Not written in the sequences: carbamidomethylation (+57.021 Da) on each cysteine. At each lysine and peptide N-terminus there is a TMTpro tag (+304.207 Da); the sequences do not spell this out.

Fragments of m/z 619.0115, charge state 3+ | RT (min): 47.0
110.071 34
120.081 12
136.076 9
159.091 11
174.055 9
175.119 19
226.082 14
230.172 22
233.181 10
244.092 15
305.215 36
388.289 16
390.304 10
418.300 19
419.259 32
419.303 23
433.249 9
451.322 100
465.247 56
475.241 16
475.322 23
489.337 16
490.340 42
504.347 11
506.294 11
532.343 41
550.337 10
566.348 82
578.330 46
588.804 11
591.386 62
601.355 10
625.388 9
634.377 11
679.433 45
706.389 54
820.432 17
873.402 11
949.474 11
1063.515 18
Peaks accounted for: y1 451.322; y2 566.348; y3 679.433; b1 465.247; b2 578.330; b3 706.389; b4 820.432; b5 949.474; b6 1063.515; a2 550.337; int. NE-H2O 226.082; int. NE 244.092; cleaved tag 305.215
Suggested sequence: CLQNENLIDK [0.99]
Mods: only the fixed ones
Theoretical neutral mass: 1854.0166 Da
Share of listed intensity explained: 50%
Protein match: Protein transport protein Sec16A (SEC16A, O15027)
Species: Homo sapiens
Observed mass: 1854.013 Da

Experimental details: The sample was prepared from Homo sapiens. Recorded for this sample: material: cells. The sample was digested using trypsin. The peptide ions were fragmented by HCD.